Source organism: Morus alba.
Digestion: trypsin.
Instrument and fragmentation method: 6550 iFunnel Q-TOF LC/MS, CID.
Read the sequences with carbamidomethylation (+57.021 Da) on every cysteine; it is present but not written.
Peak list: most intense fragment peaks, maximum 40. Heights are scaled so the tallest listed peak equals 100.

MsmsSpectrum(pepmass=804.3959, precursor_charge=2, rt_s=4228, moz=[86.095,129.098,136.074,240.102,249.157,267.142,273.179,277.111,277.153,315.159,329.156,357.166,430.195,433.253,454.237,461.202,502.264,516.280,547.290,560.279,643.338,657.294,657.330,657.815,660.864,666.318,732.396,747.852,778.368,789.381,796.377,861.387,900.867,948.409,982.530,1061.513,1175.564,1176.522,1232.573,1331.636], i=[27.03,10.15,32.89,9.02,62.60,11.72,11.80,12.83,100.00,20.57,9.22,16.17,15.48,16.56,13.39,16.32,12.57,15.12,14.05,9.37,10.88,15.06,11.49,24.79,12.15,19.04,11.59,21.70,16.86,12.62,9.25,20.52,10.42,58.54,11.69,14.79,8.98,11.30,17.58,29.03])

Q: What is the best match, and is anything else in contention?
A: IYVGNLSWDVDNGR
Match confidence: very high, 99%
Other candidates: -

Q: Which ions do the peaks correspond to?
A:
- 86.095: imm(L/I)
- 136.074: imm(Y)
- 249.157: a2
- 277.153: b2
- 329.156: y3-NH3
- 433.253: b4
- 461.202: y4
- 547.290: b5
- 560.279: y5
- 643.338: b6-NH3
- 657.294: y6-H2O
- 657.815: y12-NH3 2+
- 666.318: y12 2+
- 747.852: y13 2+
- 861.387: y7
- 948.409: y8
- 1061.513: y9
- 1175.564: y10
- 1232.573: y11
- 1331.636: y12